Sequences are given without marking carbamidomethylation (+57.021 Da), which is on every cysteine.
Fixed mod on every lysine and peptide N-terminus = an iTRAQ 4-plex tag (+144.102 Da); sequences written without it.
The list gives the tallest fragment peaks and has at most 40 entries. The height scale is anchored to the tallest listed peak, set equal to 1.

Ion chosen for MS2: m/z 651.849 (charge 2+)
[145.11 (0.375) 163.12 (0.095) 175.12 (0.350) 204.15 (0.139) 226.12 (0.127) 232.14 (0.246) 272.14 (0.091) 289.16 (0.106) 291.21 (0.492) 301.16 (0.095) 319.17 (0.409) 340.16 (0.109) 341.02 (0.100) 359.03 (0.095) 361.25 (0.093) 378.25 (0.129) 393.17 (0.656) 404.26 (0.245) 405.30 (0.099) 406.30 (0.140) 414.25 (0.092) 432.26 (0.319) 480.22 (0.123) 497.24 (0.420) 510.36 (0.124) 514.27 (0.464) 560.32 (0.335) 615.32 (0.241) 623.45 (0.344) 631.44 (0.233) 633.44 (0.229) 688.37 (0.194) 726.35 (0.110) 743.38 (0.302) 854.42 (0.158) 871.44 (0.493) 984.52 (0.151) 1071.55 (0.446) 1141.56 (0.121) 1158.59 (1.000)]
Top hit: SSIQQTPQNR (0.99)
Formula: C50[13C]3H91N18[15N]O19
Theoretical neutral mass: 1301.6810 Da
Bonds covered: 8 of 9
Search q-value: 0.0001
Taxon: Mus musculus
Measured neutral mass: 1301.683 Da
Residues the ladder does not order: P7-Q8
Assignments:
intact tag: 145.11
y(1): 175.12
a(1): 204.15
internal PQ: 226.12
b(1): 232.14
y(2)-NH3: 272.14
y(2): 289.16
b(2)-H2O: 301.16
b(2): 319.17
internal PQN: 340.16
a(3): 404.26
b(3)-H2O: 414.25
b(3): 432.26
y(4)-NH3: 497.24
y(4): 514.27
b(4): 560.32
y(5): 615.32
b(5): 688.37
y(6)-NH3: 726.35
y(6): 743.38
y(7)-NH3: 854.42
y(7): 871.44
y(8): 984.52
y(9): 1071.55

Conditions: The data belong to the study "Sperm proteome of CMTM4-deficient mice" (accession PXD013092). The analysed material came from Mus musculus. Conditions of this sample: material: sperm; itraq mix: Cmtm4 knockout and wild type. The enzyme used for digestion was trypsin. Instrument: Q Exactive.